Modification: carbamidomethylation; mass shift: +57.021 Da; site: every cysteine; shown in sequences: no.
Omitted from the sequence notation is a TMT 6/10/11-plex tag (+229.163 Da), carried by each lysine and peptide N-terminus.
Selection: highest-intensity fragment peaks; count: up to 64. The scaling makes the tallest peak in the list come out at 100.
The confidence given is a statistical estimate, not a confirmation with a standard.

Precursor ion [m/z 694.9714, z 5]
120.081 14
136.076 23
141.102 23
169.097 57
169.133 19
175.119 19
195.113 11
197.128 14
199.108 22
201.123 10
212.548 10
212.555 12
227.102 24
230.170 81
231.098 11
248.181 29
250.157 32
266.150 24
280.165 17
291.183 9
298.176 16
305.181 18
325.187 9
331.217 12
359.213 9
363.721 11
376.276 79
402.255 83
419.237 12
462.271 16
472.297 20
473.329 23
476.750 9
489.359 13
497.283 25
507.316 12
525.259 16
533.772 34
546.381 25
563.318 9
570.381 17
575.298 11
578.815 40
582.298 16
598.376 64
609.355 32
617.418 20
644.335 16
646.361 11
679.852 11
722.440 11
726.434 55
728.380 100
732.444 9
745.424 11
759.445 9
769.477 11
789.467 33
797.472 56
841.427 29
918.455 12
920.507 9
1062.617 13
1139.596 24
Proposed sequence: TAPVQAPPAPVTVTETPEPAMPSGVYRPPGAR
Reliability: 0.90
Not ruled out: -
PTMs: only the fixed ones; Molecular formula: C152[13C]4H249N40[15N]O46S; Bonds covered: 13 of 31; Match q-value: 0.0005; Protein: Protein CDV3 (Cdv3, Q4VAA2); Organism: Mus musculus
Interpreted peaks:
y1: 175.12
y5: 497.28
y11(2+): 578.82
y12(2+): 644.34
y13(2+): 679.85
y14(2+): 728.38
y16(2+): 841.43
b1: 331.22
b2: 402.26
b4: 598.38
b5: 726.43
b6: 797.47
b9: 1062.62
y11-17: 1139.60
a4: 570.38
a6: 769.48
internal APP: 266.15
internal PVT-18: 280.17
internal PVT: 298.18
internal PVQ: 325.19
internal VYR: 419.24
internal PPAPV: 462.27
internal PPAPVT: 563.32
Y immonium: 136.08
intact tag: 230.17

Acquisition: The sample is from Mus musculus. Sample conditions: material: liver. The proteins were cleaved with trypsin. Instrument = Q Exactive HF.